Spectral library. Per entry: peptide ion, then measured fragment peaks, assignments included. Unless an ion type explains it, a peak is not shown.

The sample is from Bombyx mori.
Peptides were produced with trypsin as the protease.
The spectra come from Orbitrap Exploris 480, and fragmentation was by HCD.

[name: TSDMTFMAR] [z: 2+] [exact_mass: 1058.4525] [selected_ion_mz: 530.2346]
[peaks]
871.3830 100% y7
625.3144 96% y5
175.1194 78% y1
161.0925 78% a2
756.3550 74% y6
524.2664 55% y4
304.1150 40% b3
286.1043 40% b3-H2O
189.0874 36% b2
958.4150 34% y8
171.0769 26% b2-H2O
120.0809 26% imm(F)
377.1979 20% y3
Estimated confidence: 0.99

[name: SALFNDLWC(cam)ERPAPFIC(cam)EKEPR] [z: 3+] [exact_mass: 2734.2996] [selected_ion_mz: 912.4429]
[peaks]
1159.0476 100% y18++
1232.5839 92% b20++
272.1690 82% y2
987.9720 77% y15++
1044.5170 63% y16++
1102.0334 50% y17++
894.9337 45% y14++
1289.1285 20% y20++
1343.6831 20% y11
233.1655 18% int(LF-CO)
750.3962 17% y12++
1224.0757 15% b20-NH3++
818.3885 14% y6
1150.5416 14% y18-NH3++
1175.5941 14% y9
377.1458 13% int(FND)
814.9103 11% y13++
631.2761 8% b6-NH3
529.3145 8% y4
588.2979 7% y9++
931.4677 7% y7
261.1605 7% int(LF)
262.1193 6% int(FN)
658.3589 6% y5
Estimated confidence: 0.99

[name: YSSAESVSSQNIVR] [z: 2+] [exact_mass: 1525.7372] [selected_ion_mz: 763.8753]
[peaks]
803.4389 100% y7
989.5403 82% y9
1118.5826 43% y10
902.5076 36% y8
320.1250 26% b3-H2O
716.4075 25% y6
1276.6532 21% y12
1189.6208 20% y11
223.1083 19% a2
175.1195 16% y1
251.1033 14% b2
233.0927 14% b2-H2O
288.1188 10% int(SAE)
1363.6830 10% y13
159.0770 10% int(SA)
274.1876 9% y2
375.1525 9% int(SSAE)
391.1613 8% b4-H2O
629.3788 8% y5
201.0876 8% int(AE)
501.3166 7% y4
1100.5792 7% y10-H2O
270.1096 7% int(SAE-H2O)
338.1344 5% b3
607.2375 4% b6-H2O
971.5289 4% y9-H2O
520.2068 3% b5-H2O
786.4067 3% y7-NH3
387.2731 3% y3
538.2135 3% b5
Estimated confidence: 0.99